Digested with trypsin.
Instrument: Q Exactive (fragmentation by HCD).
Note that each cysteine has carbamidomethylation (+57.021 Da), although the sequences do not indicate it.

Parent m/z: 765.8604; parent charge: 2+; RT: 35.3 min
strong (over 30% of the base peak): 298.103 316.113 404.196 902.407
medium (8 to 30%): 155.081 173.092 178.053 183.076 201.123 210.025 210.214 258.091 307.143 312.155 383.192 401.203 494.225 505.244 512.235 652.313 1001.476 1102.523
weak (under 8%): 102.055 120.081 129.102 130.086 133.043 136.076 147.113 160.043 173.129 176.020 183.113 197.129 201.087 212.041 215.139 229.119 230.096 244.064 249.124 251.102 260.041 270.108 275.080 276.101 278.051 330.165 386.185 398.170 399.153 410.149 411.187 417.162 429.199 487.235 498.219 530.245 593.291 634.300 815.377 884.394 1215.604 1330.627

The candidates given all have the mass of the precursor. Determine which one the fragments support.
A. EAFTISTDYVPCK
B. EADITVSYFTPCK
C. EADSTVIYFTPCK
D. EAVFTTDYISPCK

B, i.e. EADITVSYFTPCK. Matched ions (b and y): 5 for A, 15 for B, 10 for C and 5 for D.

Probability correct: 0.99
Ions assigned:
147.11 → y1
307.14 → y2
404.20 → y3
505.24 → y4
652.31 → y5
815.38 → y6
902.41 → y7
1001.48 → y8
1102.52 → y9
1215.60 → y10
1330.63 → y11
201.09 → b2
316.11 → b3
429.20 → b4
530.25 → b5
129.10 → y1-H2O
130.09 → y1-NH3
386.19 → y3-H2O
487.24 → y4-H2O
634.30 → y5-H2O
884.39 → y7-H2O
183.08 → b2-H2O
298.10 → b3-H2O
411.19 → b4-H2O
512.24 → b5-H2O
102.06 → a1
173.09 → a2
401.20 → a4
173.13 → int(TV-CO)
183.11 → int(TV-H2O)
197.13 → int(IT-H2O)
201.12 → int(TV)
215.14 → int(IT)
229.12 → int(DI)
230.10 → int(PC-CO)
249.12 → int(FT)
251.10 → int(SY)
258.09 → int(PC)
312.16 → int(DIT-H2O)
330.17 → int(DIT)
398.17 → int(SYF)
120.08 → imm(F)
133.04 → imm(C(cam))
136.08 → imm(Y)